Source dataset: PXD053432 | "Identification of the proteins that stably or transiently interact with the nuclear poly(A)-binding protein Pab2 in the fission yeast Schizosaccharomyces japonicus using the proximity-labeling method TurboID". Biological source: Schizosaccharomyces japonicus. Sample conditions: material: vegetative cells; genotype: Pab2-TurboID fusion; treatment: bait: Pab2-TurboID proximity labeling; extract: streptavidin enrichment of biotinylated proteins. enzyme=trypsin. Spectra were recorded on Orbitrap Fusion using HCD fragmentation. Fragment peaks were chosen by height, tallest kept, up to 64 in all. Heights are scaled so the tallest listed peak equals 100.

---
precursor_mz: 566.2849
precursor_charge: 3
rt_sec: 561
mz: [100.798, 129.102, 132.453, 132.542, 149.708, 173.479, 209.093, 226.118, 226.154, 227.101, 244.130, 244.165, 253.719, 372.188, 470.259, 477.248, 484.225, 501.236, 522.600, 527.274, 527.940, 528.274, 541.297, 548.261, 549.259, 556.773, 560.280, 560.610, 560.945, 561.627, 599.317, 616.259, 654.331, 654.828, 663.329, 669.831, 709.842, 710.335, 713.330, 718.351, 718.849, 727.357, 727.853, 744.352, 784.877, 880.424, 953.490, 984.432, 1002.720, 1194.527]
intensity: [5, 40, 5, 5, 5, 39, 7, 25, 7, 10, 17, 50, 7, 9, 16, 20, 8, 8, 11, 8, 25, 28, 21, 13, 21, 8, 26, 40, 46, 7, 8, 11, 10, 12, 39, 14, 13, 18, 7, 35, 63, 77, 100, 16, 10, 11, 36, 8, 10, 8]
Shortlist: {"DKQEDKPEEKPEPK": "99%"}
Modifications: none; Calculated mass: 1695.8315 Da; Explained intensity: 77%; Cleavages seen: 8 of 13; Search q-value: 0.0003; Taxon: Schizosaccharomyces japonicus; Precursor neutral mass: 1695.833 Da
Peak assignments: 244.165 [y2] | 470.259 [y4] | 953.490 [y8] | 477.248 [y8^2] | 541.297 [y9^2] | 663.329 [y11^2] | 527.940 [y13^3] | 244.130 [b2] | 372.188 [b3] | 501.236 [b4] | 616.259 [b5] | 744.352 [b6] | 727.357 [b12^2] | 129.102 [y1-18] | 226.154 [y2-18] | 654.331 [y11-18^2] | 654.828 [y11-17^2] | 718.849 [y12-17^2] | 226.118 [b2-18] | 227.101 [b2-17] | 718.351 [b12-18^2] | 560.280 [p-18^3] | 560.610 [p-17^3] | 710.335 [internal PEEKPE] | 528.274 [y13^3+i] | 560.945 [p-17^3+i] | 727.853 [b12^2+i]